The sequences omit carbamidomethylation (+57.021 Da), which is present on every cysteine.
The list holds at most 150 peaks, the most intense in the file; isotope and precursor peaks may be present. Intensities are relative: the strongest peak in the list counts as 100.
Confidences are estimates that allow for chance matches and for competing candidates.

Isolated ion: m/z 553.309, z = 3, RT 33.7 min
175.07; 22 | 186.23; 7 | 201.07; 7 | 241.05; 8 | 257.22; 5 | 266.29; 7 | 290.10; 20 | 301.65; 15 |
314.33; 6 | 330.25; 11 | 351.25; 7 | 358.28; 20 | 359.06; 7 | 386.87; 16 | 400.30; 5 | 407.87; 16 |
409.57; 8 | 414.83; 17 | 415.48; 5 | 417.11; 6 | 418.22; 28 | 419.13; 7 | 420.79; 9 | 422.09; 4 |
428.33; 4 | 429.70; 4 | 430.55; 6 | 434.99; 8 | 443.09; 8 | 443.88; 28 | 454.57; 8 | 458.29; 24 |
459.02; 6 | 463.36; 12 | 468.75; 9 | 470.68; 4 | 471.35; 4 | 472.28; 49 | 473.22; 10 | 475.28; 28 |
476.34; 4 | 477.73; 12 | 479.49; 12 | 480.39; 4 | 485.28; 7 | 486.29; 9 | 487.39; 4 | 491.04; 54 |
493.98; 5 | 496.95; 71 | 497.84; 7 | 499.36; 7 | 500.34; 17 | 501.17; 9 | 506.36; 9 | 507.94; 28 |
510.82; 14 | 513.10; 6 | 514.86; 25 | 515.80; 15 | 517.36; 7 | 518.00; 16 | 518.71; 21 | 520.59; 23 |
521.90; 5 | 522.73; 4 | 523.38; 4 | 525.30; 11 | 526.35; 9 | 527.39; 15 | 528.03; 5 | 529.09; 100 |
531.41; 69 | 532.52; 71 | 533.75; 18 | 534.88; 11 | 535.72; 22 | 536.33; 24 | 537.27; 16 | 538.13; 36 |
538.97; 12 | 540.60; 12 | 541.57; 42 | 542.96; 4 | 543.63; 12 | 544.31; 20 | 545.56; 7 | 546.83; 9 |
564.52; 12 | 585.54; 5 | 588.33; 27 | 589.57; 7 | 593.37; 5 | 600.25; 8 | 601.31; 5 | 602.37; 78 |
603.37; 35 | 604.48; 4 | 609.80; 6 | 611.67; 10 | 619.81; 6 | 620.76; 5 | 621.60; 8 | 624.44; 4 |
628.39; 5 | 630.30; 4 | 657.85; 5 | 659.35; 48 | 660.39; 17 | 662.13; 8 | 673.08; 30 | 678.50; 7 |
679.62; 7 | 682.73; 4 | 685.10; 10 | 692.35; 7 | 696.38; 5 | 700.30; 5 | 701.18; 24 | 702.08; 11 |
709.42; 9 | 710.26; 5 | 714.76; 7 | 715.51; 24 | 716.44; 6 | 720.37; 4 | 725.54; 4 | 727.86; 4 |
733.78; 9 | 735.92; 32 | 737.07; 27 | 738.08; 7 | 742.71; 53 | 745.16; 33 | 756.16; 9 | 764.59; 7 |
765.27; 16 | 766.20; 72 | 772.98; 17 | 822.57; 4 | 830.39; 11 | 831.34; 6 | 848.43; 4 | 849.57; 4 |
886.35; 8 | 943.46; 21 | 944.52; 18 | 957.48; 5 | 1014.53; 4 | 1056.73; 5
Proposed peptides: no peptide assigned
Measured neutral mass: 1656.905 Da

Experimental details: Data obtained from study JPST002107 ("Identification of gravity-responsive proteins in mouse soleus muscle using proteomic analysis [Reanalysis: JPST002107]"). Taxon: Mus musculus. Soleus muscle proteins, apparently split into soluble and insoluble fractions, tryptic digestion, LC-MS/MS data-dependent acquisition on LTQ Orbitrap Elite; Mascot search against UniProt, 1% FDR; label-free quantification in Progenesis. The digesting enzyme was trypsin. MS/MS on LTQ Orbitrap Elite, fragmentation by CID. Expect fragment mass errors of up to 0.5 m/z.